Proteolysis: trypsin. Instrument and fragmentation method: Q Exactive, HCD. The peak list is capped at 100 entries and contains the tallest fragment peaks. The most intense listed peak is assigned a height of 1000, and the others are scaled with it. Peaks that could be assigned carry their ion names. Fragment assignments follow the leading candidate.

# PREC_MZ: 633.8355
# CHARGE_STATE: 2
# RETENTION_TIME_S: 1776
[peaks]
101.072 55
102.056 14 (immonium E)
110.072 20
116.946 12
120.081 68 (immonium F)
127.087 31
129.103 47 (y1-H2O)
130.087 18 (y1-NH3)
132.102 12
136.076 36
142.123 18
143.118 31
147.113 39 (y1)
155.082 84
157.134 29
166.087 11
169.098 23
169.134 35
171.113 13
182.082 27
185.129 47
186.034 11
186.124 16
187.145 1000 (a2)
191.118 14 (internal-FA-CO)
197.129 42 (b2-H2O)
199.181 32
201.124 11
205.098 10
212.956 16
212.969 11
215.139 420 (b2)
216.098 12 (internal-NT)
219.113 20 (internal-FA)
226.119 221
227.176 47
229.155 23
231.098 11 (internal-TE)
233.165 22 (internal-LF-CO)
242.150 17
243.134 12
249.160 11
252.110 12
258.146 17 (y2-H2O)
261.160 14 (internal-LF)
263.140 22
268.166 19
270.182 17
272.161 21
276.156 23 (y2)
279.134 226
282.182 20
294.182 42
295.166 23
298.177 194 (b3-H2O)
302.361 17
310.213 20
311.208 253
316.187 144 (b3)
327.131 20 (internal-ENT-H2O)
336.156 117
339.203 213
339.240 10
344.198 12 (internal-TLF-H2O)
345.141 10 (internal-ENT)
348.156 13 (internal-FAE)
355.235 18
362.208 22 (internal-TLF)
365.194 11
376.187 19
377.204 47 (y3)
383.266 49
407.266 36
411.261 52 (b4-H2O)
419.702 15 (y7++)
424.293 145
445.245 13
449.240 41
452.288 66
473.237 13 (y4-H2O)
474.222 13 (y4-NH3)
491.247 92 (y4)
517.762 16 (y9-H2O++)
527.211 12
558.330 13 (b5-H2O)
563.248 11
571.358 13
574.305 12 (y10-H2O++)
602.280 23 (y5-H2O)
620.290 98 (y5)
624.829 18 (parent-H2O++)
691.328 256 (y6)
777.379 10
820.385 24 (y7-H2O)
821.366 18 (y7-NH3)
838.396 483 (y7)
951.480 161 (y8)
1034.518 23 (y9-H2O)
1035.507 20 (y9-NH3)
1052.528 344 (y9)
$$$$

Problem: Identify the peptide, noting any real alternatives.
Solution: TLTLFAENTEK
Match probability: 99%

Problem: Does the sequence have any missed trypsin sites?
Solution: Missed cleavages: none.

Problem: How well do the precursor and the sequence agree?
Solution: Calc. m/z 633.8324, error +4.8 ppm.

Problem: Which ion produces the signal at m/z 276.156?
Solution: The peak at m/z 276.156 is y2: the last 2 residues (EK), charge 1+.